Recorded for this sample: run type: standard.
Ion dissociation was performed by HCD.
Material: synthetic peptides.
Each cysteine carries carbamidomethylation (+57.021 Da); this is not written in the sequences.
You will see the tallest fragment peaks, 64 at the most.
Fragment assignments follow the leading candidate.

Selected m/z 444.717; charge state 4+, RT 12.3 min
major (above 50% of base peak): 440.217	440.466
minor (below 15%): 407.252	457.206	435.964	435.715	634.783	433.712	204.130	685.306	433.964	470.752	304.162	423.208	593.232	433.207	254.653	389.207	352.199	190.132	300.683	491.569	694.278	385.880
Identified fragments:
y2 +ER 304.162
y3 +E 433.207
y4 +C 593.232
y5 +T 694.278
y10++ 634.783
y11++ +T 685.306
y11+++ 457.206
b3 +RIH 407.252
b3++ 204.130
b4++ +T 254.653
b12+++ 491.569
prec-H2O++++ 440.217
int. IHT 352.199
prec-H2O++++ M+1 440.466
Top candidate: RIHTGEKPYTCEER - probable, 90%
Modified residues: only the fixed ones | Theoretical neutral mass: 1774.8421 Da | Cleavages seen: 6 of 13 | Measured neutral mass: 1774.839 Da